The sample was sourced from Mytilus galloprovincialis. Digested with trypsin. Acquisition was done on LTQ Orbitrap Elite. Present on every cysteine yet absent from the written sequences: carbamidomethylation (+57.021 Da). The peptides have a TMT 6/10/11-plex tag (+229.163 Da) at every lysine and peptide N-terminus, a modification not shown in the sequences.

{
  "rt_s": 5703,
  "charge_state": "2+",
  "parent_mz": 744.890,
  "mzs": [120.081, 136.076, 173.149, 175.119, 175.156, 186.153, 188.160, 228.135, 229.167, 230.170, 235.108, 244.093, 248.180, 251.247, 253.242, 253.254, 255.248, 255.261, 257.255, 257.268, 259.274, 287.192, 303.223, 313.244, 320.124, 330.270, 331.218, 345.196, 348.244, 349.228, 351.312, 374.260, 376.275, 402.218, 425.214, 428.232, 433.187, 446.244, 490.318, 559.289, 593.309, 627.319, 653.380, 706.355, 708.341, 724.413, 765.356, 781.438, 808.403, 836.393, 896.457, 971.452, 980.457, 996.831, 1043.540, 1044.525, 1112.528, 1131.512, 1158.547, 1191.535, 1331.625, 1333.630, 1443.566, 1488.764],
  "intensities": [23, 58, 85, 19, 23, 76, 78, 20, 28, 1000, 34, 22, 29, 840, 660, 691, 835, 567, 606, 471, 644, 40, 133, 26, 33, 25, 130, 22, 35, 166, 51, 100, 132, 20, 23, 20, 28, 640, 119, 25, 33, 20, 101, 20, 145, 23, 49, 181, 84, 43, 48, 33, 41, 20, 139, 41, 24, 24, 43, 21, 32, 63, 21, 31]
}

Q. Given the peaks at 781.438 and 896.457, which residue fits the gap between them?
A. A difference of 115.019 is observed; it matches aspartate (D), residue mass 115.027.

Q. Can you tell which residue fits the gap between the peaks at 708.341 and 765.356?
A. The residue matching the gap of 57.015 is glycine (G), residue mass 57.021.

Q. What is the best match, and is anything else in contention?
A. TN[Deamidated]FDGAYNK (confidence 99%)

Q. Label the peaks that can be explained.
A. {"imm F": 120.081, "imm Y": 136.076, "tag ion": 230.170, "int DGA": 244.093, "a(1)": 303.223, "int FDG": 320.124, "b(1)": 331.218, "y(1)": 376.275, "b(2)-H2O": 428.232, "b(2)": 446.244, "y(2)": 490.318, "b(3)": 593.309, "y(3)": 653.380, "b(4)": 708.341, "y(4)": 724.413, "b(5)": 765.356, "y(5)": 781.438, "a(6)": 808.403, "b(6)": 836.393, "y(6)": 896.457, "y(7)": 1043.540, "y(8)": 1158.547, "precursor": 1488.764}

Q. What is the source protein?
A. Vitellinogen open beta-sheet domain-containing protein (MGAL_10B011716, A0A8B6HL13), residues 2073 to 2081; it is shared, with other genes numbering 2.

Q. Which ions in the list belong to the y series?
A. y1, y2, y3, y4, y5, y6, y7 and y8.

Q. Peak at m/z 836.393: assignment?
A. m/z 836.393 = b(6); the first 6 residues (TNFDGA), charge 1+.